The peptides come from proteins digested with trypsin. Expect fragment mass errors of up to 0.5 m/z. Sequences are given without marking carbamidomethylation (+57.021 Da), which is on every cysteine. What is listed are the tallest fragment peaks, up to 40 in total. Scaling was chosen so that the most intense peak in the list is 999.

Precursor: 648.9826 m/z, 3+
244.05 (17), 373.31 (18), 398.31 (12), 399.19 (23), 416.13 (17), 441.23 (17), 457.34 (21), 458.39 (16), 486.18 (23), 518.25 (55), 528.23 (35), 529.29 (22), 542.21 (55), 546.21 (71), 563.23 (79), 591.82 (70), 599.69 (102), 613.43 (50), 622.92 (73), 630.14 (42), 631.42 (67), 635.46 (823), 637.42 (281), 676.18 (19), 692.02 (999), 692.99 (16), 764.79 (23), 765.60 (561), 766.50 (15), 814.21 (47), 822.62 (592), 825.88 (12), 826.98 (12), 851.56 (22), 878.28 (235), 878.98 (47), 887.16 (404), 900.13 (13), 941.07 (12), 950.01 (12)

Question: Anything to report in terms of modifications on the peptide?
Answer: Yes. Modification entry: a heavy SILAC label on K16 and a heavy SILAC label on K17.

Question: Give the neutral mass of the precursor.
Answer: Evaluating 3 × (m/z − 1.00728) gives 1943.926 Da.

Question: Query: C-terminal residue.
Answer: K, lysine.

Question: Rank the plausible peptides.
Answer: {"GDENFIADGLSFEQMK[+8.0142]K[+8.0142]": "firm, 99%"}

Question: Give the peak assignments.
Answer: 457.34 [y7++], 542.21 [y9++], 599.69 [y10++], 635.46 [y11++], 692.02 [y12++], 765.60 [y13++], 822.62 [y14++], 887.16 [y15++], 630.14 [y16+++], 563.23 [b5], 878.28 [y15-H2O++], 399.19 [b4-NH3], 546.21 [b5-NH3]

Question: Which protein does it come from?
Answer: Glycine--tRNA ligase (glyQS, A6QHA8), residues 112 to 128.

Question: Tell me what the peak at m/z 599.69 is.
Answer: m/z 599.69 corresponds to y10++, i.e. the last 10 residues (DGLSFEQMKK), charge 2+.

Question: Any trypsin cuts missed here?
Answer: Zero.

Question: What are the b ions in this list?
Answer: b5.